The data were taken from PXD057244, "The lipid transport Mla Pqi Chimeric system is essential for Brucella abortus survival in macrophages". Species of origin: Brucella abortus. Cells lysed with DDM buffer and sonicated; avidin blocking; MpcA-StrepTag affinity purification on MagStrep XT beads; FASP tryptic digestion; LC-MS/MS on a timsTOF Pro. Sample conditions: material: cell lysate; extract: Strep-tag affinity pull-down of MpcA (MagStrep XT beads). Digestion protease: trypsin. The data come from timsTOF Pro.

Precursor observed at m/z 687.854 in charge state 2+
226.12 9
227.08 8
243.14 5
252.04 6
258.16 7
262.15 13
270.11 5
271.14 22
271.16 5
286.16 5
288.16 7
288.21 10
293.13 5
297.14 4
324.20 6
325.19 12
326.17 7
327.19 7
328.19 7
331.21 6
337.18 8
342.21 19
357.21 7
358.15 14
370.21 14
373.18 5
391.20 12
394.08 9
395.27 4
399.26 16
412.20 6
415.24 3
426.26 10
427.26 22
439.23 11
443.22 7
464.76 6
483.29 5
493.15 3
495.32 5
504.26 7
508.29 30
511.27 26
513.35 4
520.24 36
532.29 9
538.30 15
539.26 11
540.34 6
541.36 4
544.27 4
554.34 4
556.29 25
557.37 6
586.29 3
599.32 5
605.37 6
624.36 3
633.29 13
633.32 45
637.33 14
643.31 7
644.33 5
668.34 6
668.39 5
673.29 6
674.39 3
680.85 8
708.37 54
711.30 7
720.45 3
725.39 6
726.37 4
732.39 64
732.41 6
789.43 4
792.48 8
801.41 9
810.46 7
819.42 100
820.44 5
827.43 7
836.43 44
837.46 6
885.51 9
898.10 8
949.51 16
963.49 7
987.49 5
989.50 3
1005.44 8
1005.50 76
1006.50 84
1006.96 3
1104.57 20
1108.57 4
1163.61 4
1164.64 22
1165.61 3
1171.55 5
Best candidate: GNVVWSVIEESR, 99%
Modifications: none
Chemical formula: C60H95N17O20
Calculated mass: 1373.6939 Da
Bond coverage: 8 of 11
Protein match: Uncharacterized protein (BruAb1_1666, Q57BJ9)
Protein positions: 310-321
Species: Brucella abortus
Neutral mass: 1373.693 Da
Ions assigned: a3+ at 243.14; y2+ at 262.15; b3+ at 271.14; b4+ at 370.21; y3-H2O+ at 373.18; y3+ at 391.20; y4+ at 520.24; b5-NH3+ at 539.26; y9-NH3++ at 544.27; b5+ at 556.29; y5+ at 633.32; b6+ at 643.31; y6+ at 732.39; y7-H2O+ at 801.41; y7+ at 819.42; b8-H2O+ at 837.46; y8-H2O+ at 987.49; y8+ at 1005.50; y8+ 13C at 1006.50; y9+ at 1104.57
Looks chimeric with: VLDVLQAEGYIR, 2+, precursor 688.38. Ions: b3+ at 328.19; b4+ at 427.26; y4+ at 508.29; b5+ at 540.34; y5+ at 637.33; b6+ at 668.39; y6+ at 708.37; y7+ at 836.43; y8+ at 949.51; y10+ at 1163.61